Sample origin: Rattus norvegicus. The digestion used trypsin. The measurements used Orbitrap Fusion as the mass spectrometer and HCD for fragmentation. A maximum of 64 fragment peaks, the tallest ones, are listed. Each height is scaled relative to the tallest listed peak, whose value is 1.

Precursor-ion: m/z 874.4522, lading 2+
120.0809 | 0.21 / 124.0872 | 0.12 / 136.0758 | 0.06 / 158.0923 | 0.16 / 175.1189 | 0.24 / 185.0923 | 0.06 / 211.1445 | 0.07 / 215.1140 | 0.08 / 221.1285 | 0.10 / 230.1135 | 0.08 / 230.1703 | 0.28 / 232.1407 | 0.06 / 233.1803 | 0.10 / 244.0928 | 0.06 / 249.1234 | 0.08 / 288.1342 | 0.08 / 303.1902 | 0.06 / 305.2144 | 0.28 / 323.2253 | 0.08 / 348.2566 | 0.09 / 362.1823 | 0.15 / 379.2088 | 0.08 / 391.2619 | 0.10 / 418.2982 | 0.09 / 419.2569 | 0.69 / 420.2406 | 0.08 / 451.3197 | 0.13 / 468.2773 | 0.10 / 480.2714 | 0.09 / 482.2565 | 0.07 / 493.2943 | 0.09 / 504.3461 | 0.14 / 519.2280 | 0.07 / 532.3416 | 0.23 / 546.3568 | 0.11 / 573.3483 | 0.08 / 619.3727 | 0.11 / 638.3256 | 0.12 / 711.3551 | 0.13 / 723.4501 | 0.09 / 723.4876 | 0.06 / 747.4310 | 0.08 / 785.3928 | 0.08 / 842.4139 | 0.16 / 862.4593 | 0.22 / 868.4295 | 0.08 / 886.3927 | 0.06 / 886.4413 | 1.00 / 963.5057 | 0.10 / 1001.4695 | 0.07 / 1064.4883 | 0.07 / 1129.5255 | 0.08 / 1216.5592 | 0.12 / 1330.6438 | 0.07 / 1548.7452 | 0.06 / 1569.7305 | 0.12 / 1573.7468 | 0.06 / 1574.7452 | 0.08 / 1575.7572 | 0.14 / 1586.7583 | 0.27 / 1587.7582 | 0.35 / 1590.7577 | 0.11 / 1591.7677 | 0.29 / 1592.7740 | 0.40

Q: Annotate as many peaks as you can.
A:
175.1189 y1
232.1407 y2
379.2088 y3
638.3256 y6
785.3928 y7
886.4413 y8
1001.4695 y9
1129.5255 y10
1216.5592 y11
419.2569 b1
532.3416 b2
619.3727 b3
747.4310 b4
862.4593 b5
963.5057 b6
158.0923 y1-NH3
215.1140 y2-NH3
362.1823 y3-NH3
868.4295 y8-H2O
391.2619 a1
504.3461 a2
221.1285 internal-TF-CO
244.0928 internal-QD
249.1234 internal-TF
120.0809 immonium F
305.2144 cleaved tag

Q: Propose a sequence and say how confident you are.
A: (+304.21)-NISQDTFGTTFGR (confidence 0.99)

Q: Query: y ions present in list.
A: y1, y2, y3, y6, y7, y8, y9, y10 and y11.

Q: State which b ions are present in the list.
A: b1, b2, b3, b4, b5 and b6.